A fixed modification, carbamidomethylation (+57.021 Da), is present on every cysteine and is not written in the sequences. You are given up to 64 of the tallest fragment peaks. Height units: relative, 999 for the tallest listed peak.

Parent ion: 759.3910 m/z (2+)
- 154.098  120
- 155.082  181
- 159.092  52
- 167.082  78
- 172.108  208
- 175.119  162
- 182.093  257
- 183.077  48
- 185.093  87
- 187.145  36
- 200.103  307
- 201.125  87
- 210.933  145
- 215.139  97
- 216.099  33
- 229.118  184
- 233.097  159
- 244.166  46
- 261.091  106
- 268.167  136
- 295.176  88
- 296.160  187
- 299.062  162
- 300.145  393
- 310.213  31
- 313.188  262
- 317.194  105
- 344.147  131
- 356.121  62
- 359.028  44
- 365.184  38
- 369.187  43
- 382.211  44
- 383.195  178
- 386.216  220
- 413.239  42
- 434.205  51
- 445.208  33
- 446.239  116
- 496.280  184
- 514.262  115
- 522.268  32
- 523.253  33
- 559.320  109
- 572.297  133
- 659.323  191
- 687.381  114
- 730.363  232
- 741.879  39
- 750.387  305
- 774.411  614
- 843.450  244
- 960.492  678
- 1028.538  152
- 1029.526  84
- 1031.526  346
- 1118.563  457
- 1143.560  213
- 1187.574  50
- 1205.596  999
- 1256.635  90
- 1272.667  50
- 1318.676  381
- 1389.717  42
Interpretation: QAISSAWSQLEAAR
Estimated probability: 0.99
Close rivals: nothing close
Chemical formula: C65H104N20O22
Calculated monoisotopic mass: 1516.7634 Da
Share of listed intensity explained: 58%
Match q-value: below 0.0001
Protein match: Outer membrane efflux family protein (BruAb1_0954, Q57DG8)
Protein positions: 340-353
Residues the ladder does not order: none
Assignments:
- 175.12: y(1)
- 317.19: y(3)
- 446.24: y(4)
- 559.32: y(5)
- 687.38: y(6)
- 774.41: y(7)
- 960.49: y(8)
- 1031.53: y(9)
- 1118.56: y(10)
- 1205.60: y(11)
- 1318.68: y(12)
- 1389.72: y(13)
- 200.10: b(2)
- 313.19: b(3)
- 1187.57: y(11)-18
- 182.09: b(2)-18
- 183.08: b(2)-17
- 295.18: b(3)-18
- 296.16: b(3)-17
- 382.21: b(4)-18
- 383.20: b(4)-17
- 172.11: a(2)
- 750.39: precursor-18^2+
- 201.13: int. IS
- 216.10: int. SQ
- 159.09: imm(W)

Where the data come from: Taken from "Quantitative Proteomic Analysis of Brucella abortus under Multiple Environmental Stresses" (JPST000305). Sample species: Brucella abortus. Sample conditions: strain: 104-M; material: cells. The digesting enzyme was trypsin. The data come from Q Exactive.